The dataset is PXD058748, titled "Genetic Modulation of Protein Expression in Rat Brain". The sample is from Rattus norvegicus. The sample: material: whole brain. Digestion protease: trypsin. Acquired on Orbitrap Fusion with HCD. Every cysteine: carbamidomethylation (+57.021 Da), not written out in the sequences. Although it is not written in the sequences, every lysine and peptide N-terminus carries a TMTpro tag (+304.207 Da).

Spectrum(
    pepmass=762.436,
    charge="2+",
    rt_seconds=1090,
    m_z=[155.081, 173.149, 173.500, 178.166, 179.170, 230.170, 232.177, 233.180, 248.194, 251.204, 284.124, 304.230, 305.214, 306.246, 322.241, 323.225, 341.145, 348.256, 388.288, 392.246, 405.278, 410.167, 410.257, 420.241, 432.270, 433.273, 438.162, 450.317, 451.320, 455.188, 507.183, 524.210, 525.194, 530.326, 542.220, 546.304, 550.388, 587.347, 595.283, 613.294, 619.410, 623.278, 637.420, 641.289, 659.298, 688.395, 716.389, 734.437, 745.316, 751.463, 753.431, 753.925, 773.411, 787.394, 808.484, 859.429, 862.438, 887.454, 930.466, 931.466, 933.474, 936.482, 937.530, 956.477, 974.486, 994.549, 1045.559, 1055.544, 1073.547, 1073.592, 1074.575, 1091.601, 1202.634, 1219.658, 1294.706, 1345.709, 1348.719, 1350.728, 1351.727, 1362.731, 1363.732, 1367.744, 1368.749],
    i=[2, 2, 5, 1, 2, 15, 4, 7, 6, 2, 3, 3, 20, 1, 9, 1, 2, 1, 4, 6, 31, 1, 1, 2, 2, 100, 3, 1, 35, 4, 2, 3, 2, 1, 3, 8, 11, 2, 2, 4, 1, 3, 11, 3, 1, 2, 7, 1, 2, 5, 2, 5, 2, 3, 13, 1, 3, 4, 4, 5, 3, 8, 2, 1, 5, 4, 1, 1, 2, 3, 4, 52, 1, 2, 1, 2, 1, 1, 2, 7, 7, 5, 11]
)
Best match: QPGEGNSVK (0.99)
PTMs: only the fixed ones | Elemental formula: C53[13C]14H112N14[15N]4O21 | Explained intensity: 67% | Backbone bonds with an ion: 8 of 8 | Observed mass: 1522.857 Da | Residues whose order the peaks leave open: none
Marked peaks: internal PG 155.081 | internal PGE 284.124 | whole tag 305.214 | internal PGEG 341.145 | a1 405.278 | b1 433.273 | y1 451.320 | internal PGEGN 455.188 | b2 530.326 | internal PGEGNS 542.220 | y8 2+ 546.304 | y2 550.388 | b3 587.347 | y3-H2O 619.410 | y3 637.420 | a4 688.395 | b4 716.389 | y4-NH3 734.437 | y4 751.463 | prec-H2O 2+ 753.431 | prec-NH3 2+ 753.925 | b5 773.411 | y5 808.484 | b6 887.454 | y6 937.530 | b7-H2O 956.477 | b7 974.486 | y7 994.549 | a8 1045.559 | b8-H2O 1055.544 | b8 1073.547 | y8-H2O 1073.592 | y8-NH3 1074.575 | y8 1091.601